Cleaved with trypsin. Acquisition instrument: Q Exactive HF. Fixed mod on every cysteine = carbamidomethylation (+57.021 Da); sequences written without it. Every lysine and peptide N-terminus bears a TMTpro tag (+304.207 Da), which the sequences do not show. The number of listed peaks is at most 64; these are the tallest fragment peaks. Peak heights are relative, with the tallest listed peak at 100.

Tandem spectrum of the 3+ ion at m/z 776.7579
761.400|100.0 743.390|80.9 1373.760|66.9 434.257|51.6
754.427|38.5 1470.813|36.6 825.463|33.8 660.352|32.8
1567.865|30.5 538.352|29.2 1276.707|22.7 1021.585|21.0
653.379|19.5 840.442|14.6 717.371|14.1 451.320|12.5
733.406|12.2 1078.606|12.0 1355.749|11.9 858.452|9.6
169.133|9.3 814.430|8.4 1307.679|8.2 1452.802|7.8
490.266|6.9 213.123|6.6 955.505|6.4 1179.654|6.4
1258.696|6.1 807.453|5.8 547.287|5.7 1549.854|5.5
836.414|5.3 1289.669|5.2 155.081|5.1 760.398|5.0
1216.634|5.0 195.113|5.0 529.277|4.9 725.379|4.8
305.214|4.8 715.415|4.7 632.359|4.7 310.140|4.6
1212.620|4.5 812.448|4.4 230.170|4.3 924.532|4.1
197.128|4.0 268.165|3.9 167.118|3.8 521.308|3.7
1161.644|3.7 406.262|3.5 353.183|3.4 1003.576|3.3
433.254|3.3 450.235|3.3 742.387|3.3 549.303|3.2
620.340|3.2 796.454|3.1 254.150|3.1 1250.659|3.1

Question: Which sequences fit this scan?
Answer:
1. EPETPPPPTGPVATDSK (confidence 99%)

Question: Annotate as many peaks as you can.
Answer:
155.081  int. GP
167.118  int. PP-28
169.133  int. PV-28
195.113  int. PP
197.128  int. PV
254.150  int. GPV
268.165  int. PVA
305.214  tag ion
353.183  int. PPTG
406.262  a1
434.257  b1
450.235  int. PPPTG
451.320  y1
490.266  int. PPPPT
538.352  y2
547.287  int. PPPPTG
549.303  int. PPTGPV
632.359  a3
653.379  y3
660.352  b3
733.406  a4
743.390  b4-18
754.427  y4
761.400  b4
807.453  y5-18
825.463  y5
840.442  b5-18
858.452  b5
924.532  y6
955.505  b6
1003.576  y7-18
1021.585  y7
1078.606  y8
1161.644  y9-18
1179.654  y9
1250.659  b9
1258.696  y10-18
1276.707  y10
1289.669  b10-18
1307.679  b10
1355.749  y11-18
1373.760  y11
1452.802  y12-18
1470.813  y12
1549.854  y13-18
1567.865  y13

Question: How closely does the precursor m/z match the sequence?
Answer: The error is +0.6 ppm relative to the theoretical m/z of 776.7575.

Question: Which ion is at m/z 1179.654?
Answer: m/z 1179.654 is labelled y9, which refers to the last 9 residues (TGPVATDSK), charge 1+.

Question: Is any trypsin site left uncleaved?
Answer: None were missed.